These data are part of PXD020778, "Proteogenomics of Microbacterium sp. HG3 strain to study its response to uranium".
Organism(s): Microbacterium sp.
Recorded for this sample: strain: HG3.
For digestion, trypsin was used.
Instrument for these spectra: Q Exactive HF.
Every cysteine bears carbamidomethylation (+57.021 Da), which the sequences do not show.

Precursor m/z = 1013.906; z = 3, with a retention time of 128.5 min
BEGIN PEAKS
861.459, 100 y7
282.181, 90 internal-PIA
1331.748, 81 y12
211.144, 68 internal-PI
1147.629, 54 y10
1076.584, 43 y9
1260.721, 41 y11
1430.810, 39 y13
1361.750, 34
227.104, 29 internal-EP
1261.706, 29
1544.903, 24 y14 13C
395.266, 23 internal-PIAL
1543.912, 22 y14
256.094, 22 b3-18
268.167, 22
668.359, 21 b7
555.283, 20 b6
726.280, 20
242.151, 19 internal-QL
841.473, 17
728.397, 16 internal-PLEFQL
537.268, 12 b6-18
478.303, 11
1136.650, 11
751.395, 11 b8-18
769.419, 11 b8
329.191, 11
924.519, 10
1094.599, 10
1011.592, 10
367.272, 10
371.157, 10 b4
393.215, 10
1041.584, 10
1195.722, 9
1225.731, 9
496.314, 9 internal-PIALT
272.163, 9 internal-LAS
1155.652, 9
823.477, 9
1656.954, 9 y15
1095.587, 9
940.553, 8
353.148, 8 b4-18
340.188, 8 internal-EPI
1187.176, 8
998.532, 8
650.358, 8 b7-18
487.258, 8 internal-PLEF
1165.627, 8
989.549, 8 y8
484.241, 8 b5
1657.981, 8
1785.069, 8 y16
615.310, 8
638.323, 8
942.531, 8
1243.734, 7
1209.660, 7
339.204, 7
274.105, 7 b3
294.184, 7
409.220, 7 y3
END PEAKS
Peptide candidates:
#1 GSEPIALTPLEFQLLVALASKPQQVFSR - 0.99
Matched intensity: 71% | Backbone bonds with an ion: 17 of 27 | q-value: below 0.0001 | Observed mass: 3038.696 Da | Order taken from the database: G1-E3, P9-F12, P22-V25, F26-R28